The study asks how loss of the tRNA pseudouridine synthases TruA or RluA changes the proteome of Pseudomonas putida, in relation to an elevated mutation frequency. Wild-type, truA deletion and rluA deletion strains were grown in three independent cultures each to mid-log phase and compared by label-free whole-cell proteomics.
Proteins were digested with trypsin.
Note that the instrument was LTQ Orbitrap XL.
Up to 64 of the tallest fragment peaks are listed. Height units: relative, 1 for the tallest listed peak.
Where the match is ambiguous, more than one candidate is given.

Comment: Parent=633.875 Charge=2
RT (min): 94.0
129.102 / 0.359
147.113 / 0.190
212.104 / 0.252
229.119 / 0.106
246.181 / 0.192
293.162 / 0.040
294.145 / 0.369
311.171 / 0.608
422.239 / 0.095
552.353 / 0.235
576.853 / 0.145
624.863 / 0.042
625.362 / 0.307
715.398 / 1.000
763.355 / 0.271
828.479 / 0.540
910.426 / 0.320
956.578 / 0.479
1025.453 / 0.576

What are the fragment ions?
147.113 = y1 +K, 246.181 = y2 +V, 715.398 = y7, 828.479 = y8 +L, 956.578 = y9 +K, 576.853 = y11 2+ +PV, 212.104 = b2 +NP, 311.171 = b3 +V, 552.353 = b5 +KL, 129.102 = y1-H2O, 293.162 = b3-H2O, 294.145 = b3-NH3, 422.239 = b4-NH3, 624.863 = p-H2O 2+, 625.362 = p-NH3 2+, 229.119 = VE internal

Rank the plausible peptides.
NPVKLPSGVEVK
Probability correct: 99%

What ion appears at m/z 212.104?
The signal at m/z 212.104 corresponds to b2, namely the first 2 residues (NP), charge 1+.